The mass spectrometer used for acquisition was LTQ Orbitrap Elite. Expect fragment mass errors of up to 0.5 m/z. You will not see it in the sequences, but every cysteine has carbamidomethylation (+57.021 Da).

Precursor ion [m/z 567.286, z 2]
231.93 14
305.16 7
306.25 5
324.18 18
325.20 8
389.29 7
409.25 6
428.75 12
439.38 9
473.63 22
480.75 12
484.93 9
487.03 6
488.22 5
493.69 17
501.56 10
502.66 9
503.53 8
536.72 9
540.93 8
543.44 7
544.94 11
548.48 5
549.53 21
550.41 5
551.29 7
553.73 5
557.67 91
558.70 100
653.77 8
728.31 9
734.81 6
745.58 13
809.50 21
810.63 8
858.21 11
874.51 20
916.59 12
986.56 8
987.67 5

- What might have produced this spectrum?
  * CVEEKNGVAK: confident

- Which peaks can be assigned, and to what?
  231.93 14 unassigned
305.16 7 unassigned
306.25 5 unassigned
324.18 18 unassigned
325.20 8 unassigned
389.29 7 b3+
409.25 6 unassigned
428.75 12 unassigned
439.38 9 unassigned
473.63 22 unassigned
480.75 12 unassigned
484.93 9 unassigned
487.03 6 unassigned
488.22 5 unassigned
493.69 17 unassigned
501.56 10 unassigned
502.66 9 unassigned
503.53 8 unassigned
536.72 9 unassigned
540.93 8 unassigned
543.44 7 unassigned
544.94 11 unassigned
548.48 5 unassigned
549.53 21 unassigned
550.41 5 unassigned
551.29 7 unassigned
553.73 5 unassigned
557.67 91 unassigned
558.70 100 parent-H2O++
653.77 8 unassigned
728.31 9 unassigned
734.81 6 unassigned
745.58 13 y7+
809.50 21 unassigned
810.63 8 unassigned
858.21 11 unassigned
874.51 20 y8+
916.59 12 b8+
986.56 8 unassigned
987.67 5 unassigned